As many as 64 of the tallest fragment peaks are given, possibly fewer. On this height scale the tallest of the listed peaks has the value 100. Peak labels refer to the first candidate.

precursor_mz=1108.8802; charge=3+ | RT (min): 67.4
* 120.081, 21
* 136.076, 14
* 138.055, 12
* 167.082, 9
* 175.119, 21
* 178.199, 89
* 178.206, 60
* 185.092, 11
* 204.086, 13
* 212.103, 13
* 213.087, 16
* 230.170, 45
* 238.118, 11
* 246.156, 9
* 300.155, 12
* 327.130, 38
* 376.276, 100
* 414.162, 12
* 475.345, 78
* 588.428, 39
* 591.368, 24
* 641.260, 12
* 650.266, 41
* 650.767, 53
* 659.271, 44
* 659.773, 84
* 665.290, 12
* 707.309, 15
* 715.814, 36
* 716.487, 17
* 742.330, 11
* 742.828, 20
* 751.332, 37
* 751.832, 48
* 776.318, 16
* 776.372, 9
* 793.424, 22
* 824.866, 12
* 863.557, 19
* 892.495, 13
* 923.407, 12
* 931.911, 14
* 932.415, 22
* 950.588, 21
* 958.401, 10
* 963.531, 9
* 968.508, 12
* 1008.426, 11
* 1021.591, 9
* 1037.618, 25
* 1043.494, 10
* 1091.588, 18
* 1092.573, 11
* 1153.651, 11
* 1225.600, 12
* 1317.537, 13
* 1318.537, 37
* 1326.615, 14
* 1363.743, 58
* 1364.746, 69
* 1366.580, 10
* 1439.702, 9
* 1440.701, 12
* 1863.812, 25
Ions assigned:
376.276	y1 +K(+229.16)
475.345	y2 +V
588.428	y3 +I
716.487	y4 +Q
863.557	y5 +F
950.588	y6 +S
1037.618	y7 +S
1363.743	y10 +PND
1008.426	b8
1317.537	b11 +HGD
659.271	b11++
715.814	b12++ +L
751.332	b13++ +A
824.866	b14++ +F
931.911	b16++ +VD
213.087	b2-H2O
650.266	b11-H2O++
742.330	b13-H2O++
923.407	b16-NH3++
212.103	int. PN
300.155	int. DLA
327.130	int. PND
414.162	int. PNDS
120.081	imm F
136.076	imm Y
230.170	intact tag
650.767	b11-H2O++ isotope
742.828	b13-H2O++ isotope
751.832	b13++ isotope
932.415	b16++ isotope
1364.746	y10 isotope
Peptide candidates:
- ETEYDVRDHGDLAFVDVPNDSSFQIVK(+229.16) [secure]
PTMs: a TMT 6/10/11-plex tag on K27 | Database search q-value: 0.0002 | Protein: Arginase-1 (Arg1, Q61176) | Location: 42-68 | Species: Mus musculus | Residues whose order the peaks leave open: E1-D8, H9-D11, V15-D16, P18-D20

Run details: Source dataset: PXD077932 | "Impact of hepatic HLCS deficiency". The specimen is from Mus musculus. Sample details: run type: fraction series; material: liver; genotype: Hlcs floxed; time: 24 h fasted; tmt mix: eGFP-injected control and iCre-injected Hlcs liver knockout; fraction: 18. Protease: trypsin. The measurements used Orbitrap Fusion Lumos as the mass spectrometer and HCD for fragmentation.